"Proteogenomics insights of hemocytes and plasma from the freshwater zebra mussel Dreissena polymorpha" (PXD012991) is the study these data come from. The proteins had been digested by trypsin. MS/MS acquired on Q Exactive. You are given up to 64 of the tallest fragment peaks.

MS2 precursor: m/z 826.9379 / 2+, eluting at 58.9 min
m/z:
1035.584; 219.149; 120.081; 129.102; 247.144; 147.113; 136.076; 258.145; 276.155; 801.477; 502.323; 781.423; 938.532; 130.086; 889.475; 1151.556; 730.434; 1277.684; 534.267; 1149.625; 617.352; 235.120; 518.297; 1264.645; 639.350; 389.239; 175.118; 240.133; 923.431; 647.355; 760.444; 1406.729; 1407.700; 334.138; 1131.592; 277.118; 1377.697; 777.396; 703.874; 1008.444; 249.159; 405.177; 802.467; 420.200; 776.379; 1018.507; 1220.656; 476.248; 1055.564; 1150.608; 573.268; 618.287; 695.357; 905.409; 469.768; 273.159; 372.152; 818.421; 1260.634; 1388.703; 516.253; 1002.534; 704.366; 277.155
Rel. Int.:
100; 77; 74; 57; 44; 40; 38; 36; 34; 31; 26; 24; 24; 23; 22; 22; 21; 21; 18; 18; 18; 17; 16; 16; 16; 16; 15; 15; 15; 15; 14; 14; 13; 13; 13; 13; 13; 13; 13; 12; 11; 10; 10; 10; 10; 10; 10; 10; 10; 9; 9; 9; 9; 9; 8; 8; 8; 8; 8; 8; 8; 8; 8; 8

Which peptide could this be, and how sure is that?
VFEGANPHAIDLLEK, secure, 99%

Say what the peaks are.
  1035.584 y9
  219.149 a2
  120.081 imm F
  129.102 y1-H2O
  247.144 b2
  147.113 y1
  258.145 y2-H2O
  276.155 y2
  801.477 y7
  502.323 y4
  938.532 y8
  130.086 y1-NH3
  1151.556 b11
  730.434 y6
  1277.684 y12
  534.267 int PHAID
  1149.625 y10
  617.352 y5
  235.120 int PH
  518.297 y9^2+
  1264.645 b12
  639.350 y12^2+
  389.239 y3
  923.431 b9
  647.355 int PHAIDL
  1406.729 y13
  334.138 int FEG
  277.118 int FE
  777.396 y14^2+
  703.874 y13^2+
  405.177 int FEGA
  420.200 int ANPH
  1018.507 b10-H2O
  1220.656 y11
  618.287 b6
  695.357 y13-NH3^2+
  469.768 y8^2+
  372.152 int EGAN
  818.421 parent-NH3^2+
  1388.703 y13-H2O

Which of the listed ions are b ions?
b2, b6, b9, b11 and b12.